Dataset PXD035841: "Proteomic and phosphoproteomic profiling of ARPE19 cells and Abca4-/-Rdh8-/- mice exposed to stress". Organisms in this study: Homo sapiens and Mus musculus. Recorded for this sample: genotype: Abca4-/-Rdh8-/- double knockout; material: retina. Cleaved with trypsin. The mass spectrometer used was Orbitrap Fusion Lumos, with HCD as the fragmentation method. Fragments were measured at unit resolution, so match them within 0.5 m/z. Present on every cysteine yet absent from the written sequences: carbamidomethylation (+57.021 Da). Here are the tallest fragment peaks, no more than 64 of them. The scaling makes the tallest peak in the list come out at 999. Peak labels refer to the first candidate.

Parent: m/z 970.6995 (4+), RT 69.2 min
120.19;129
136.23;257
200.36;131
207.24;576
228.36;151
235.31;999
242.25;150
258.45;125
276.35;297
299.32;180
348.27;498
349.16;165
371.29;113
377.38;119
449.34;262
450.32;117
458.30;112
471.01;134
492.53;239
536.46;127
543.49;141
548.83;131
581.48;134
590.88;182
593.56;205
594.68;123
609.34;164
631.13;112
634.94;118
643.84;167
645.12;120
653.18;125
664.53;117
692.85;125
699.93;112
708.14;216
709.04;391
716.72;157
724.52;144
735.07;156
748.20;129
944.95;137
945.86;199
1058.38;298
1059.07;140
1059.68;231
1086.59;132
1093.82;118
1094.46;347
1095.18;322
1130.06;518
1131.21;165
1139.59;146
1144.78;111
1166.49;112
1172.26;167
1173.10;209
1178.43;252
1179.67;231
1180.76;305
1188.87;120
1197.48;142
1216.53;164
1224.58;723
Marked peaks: 276.35: y2 +EK; 492.53: y4 +TD; 1188.87: y10; 1059.07: y18^2; 1094.46: y19^2 +A; 1130.06: y20^2 +A; 1180.76: y21^2 +T; 1144.78: y31^3; 235.31: b2 +AY; 348.27: b3 +I; 449.34: b4 +T; 609.34: b5 +C; 724.52: b6 +D; 207.24: a2; 120.19: Imm-F; 136.23: Imm-Y
Assignment: AYITCDSFSSATESTAAN(deam)IFPVLEDHTSENKTDEK
How sure: possible, 60%
Runners-up: AYITCDSFSSATESTAANIFPVLEDHTSENKTDEK via the M+1 peak [unlikely, 25%]
Species: Mus musculus